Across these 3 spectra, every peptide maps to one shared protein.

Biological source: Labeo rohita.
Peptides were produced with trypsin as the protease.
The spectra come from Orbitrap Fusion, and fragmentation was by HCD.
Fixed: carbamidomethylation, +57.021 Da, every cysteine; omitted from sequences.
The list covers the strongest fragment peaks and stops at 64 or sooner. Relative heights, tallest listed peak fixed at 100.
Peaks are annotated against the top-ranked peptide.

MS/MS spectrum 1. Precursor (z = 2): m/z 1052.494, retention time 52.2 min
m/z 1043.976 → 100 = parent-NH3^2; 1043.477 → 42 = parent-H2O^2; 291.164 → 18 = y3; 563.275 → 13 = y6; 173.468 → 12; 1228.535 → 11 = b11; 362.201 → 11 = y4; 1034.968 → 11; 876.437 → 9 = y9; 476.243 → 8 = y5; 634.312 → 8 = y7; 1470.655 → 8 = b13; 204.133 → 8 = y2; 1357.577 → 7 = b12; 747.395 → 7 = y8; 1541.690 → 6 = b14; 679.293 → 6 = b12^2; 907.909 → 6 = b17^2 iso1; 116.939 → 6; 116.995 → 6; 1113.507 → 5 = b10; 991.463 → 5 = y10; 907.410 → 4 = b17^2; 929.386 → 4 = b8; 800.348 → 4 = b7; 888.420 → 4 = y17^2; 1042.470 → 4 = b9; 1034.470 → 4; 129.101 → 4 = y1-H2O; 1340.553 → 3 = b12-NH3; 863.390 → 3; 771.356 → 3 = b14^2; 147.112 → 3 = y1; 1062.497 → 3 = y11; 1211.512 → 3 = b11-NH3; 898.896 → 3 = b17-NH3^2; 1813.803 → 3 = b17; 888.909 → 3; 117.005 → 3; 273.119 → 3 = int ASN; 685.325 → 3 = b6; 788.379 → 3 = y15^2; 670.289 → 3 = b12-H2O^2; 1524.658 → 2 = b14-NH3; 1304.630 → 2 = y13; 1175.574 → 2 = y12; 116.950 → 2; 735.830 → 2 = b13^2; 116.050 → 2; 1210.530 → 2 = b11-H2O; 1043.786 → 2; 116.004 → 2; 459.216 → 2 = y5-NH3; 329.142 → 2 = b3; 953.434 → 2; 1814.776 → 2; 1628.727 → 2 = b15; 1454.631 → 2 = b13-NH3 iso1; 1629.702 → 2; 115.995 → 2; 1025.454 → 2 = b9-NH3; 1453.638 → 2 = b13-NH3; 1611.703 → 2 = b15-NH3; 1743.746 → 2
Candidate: QAEAERDELADELASNASGK
Conf.: 99%

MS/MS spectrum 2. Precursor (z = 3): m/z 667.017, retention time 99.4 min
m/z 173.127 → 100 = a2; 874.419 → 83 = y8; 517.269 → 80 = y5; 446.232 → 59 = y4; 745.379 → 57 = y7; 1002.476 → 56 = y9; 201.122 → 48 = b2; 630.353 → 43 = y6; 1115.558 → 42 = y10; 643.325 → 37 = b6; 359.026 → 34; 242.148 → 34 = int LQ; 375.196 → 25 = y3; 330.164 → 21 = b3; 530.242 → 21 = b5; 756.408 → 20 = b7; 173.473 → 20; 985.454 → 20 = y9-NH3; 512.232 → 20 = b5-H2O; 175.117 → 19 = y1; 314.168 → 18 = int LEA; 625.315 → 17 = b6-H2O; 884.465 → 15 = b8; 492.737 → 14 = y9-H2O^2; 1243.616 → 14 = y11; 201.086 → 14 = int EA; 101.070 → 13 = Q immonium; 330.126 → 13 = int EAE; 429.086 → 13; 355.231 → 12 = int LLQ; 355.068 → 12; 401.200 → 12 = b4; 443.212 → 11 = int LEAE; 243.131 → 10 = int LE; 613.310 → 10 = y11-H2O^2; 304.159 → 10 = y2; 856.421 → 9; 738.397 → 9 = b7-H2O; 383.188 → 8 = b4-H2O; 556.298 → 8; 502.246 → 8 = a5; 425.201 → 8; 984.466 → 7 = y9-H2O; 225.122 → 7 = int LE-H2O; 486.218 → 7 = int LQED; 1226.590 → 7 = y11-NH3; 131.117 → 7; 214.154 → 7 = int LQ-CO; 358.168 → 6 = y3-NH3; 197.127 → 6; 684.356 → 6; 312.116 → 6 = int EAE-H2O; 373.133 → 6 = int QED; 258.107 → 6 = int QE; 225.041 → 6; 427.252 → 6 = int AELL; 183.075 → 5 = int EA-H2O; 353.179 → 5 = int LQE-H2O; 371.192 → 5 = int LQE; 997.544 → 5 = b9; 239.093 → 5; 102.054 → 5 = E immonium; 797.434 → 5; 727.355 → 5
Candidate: SLEAELLQLQEDLAAAER
Conf.: 99%

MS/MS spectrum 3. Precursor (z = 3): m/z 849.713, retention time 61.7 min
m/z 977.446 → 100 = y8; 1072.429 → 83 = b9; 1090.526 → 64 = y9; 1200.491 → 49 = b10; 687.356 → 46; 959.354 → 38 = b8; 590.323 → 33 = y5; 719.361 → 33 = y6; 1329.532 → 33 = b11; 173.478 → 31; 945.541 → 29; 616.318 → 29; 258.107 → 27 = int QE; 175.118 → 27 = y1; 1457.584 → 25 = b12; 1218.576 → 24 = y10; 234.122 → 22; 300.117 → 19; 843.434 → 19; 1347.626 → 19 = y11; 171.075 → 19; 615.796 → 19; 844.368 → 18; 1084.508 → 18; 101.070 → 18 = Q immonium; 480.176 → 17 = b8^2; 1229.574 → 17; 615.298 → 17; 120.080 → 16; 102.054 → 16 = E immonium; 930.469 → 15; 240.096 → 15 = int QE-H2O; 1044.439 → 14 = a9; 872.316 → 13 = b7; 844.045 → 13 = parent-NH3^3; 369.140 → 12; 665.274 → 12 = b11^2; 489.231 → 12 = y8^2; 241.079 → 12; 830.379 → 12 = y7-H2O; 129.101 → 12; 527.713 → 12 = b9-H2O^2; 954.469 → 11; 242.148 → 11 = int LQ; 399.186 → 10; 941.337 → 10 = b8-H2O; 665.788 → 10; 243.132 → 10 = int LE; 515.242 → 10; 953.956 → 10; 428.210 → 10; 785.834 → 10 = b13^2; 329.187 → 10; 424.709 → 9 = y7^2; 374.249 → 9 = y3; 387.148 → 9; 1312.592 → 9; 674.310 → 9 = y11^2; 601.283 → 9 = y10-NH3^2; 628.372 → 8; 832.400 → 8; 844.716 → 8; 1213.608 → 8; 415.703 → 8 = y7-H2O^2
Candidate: (-17.03)-QMEDDRNSLQEQLEEESEAKR
Conf.: 98%

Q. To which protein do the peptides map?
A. Myosin-11-like isoform X1 (ROHU_015601, A0A498NNZ3).